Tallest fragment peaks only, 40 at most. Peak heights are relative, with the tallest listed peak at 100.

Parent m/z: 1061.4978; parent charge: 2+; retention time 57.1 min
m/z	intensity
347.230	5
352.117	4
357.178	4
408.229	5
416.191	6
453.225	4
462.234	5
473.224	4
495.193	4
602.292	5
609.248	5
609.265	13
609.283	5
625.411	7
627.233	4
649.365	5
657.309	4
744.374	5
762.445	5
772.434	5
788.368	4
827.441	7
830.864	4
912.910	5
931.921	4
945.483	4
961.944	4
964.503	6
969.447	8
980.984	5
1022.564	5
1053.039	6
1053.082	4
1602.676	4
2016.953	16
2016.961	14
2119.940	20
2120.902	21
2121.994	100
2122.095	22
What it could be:
1) NALYM[+15.9949]TGDEFSDLGALFNK	strong
Modified residues: oxidation on M5; Molecular formula: C94H140N22O32S; Precursor error: +4.0 ppm; Matched intensity: 12%; Source protein: Peptidase M28 (D1632_03190, A0A3M7LE16); Position in protein: 199-217; Protein's organism: Chryseobacterium nematophagum; Measured neutral mass: 2120.981 Da; Order not shown by the fragments: N1-Y4, T6-F10, S11-D12, G14-L16, F17-K19
Identified fragments: 408.229 is y3 +FNK; 649.365 is y6 +GAL; 762.445 is y7 +L; 964.503 is y9 +SD; 830.864 is y15++; 462.234 is b4; 609.265 is b5 +M[+15.9949]

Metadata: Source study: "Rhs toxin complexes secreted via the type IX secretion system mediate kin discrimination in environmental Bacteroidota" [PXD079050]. Source organism: Chryseobacterium nematophagum. Peptides were produced with trypsin as the protease. The instrument used was timsTOF HT.